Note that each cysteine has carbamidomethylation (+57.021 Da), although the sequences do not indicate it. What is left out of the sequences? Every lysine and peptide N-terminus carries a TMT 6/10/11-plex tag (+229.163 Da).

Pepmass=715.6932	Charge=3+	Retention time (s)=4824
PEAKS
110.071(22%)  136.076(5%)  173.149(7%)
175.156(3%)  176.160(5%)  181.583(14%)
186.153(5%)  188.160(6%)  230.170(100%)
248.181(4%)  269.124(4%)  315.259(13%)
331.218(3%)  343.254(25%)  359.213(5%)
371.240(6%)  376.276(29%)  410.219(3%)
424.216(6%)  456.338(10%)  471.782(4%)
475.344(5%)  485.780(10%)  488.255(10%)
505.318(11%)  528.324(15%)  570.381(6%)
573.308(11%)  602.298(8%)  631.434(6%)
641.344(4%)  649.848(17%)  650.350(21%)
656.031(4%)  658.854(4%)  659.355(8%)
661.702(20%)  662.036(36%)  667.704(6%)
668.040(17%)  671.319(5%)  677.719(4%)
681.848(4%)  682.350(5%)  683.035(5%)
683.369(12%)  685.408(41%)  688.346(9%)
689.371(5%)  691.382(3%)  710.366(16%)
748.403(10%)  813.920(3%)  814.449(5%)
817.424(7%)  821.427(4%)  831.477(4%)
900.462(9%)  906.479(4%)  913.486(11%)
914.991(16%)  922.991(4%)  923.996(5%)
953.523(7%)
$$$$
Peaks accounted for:
ion	m/z
y1 +K	376.276
y2 +E	505.318
y4 +GE	691.382
y5 +G	748.403
b1 +I	343.254
b2 +I	456.338
b3 +N	570.381
b4 +D	685.408
b5 +E	814.449
b6^2 +R	485.780
y6-98	817.424
y10-98^2	681.848
b6-17	953.523
b9-98^2	650.350
a1	315.259
precursor-98^3	683.035
intact tag	230.170
y10-98^2 isotope	682.350
precursor-98^3 isotope	683.369
Call: IINDERIM(+15.99)S(+79.97)GGEEK
Certainty: 99%
Modifications: oxidation on M8 and phosphorylation on S9 | Calculated monoisotopic mass: 2144.0590 Da | Error: -0.6 ppm | Share of listed intensity explained: 47% | Bonds covered: 10 of 13 | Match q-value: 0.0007 | Taxon: Plasmodium falciparum | Neutral mass: 2144.058 Da

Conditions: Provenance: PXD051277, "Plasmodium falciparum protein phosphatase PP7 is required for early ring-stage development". This sample is of Plasmodium falciparum 3D7 origin. The sample: strain: 3D7 DiCre PP7-HA:loxP; material: schizonts (saponin-lysed parasite pellet); medium: RPMI 1640 with Albumax II in human erythrocytes; extract: SMOAC phosphopeptide enrichment, basic reversed-phase fractionation; tmt channels: vehicle (DMSO) vs rapamycin-induced PP7 disruption, 5 each; fraction: fraction 4. The protein sample was treated with trypsin for digestion. The measurements used Orbitrap Eclipse as the mass spectrometer and HCD for fragmentation.